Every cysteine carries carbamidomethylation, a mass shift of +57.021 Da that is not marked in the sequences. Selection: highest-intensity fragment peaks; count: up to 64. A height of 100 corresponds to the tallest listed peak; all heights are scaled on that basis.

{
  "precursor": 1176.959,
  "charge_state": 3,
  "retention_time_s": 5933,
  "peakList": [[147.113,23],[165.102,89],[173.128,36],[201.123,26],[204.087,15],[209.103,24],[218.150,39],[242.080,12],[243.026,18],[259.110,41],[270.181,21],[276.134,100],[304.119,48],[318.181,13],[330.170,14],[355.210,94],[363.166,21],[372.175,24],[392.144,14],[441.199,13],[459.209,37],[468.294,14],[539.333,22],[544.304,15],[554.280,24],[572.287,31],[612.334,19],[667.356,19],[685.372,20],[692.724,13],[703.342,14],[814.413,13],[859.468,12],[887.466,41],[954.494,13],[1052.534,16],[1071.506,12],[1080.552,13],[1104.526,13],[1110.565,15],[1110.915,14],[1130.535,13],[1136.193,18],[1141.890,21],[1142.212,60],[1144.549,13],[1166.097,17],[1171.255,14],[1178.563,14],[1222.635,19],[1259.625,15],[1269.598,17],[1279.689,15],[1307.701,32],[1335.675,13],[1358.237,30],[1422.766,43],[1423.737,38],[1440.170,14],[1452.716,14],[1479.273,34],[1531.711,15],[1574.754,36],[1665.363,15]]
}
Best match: TVEELLETGLIQVATKEEELNAIRTENSSLAK
Estimated probability: 90%
Other contenders: nothing close
Modified residues: none
Calculated mass: 3527.8570 Da
Share of listed intensity explained: 33%
Cleavages seen: 12 of 31
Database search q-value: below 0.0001
Source protein: Kinectin 1 (KTN1, A0AAA9SFW6)
Species: Bos taurus
Annotated peaks:
147.113 y1
173.128 a2
201.123 b2
218.150 y2
330.170 b3
372.175 internal EEL
441.199 b4-H2O
459.209 b4
554.280 b5-H2O
572.287 b5
667.356 b6-H2O
685.372 b6
814.413 b7
954.494 b9-H2O
1052.534 y19++
1166.097 y21++
1222.635 y22++
1307.701 y24++
1358.237 y25++
1422.766 y26++
1479.273 y27++

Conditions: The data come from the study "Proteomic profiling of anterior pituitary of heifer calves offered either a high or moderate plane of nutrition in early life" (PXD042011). Source organism: Bos taurus. The sample: material: anterior pituitary; treatment: high plane of nutrition; time: 21 weeks of age. Digestion: trypsin. The instrument in this experiment was Q Exactive HF; ions were fragmented by HCD.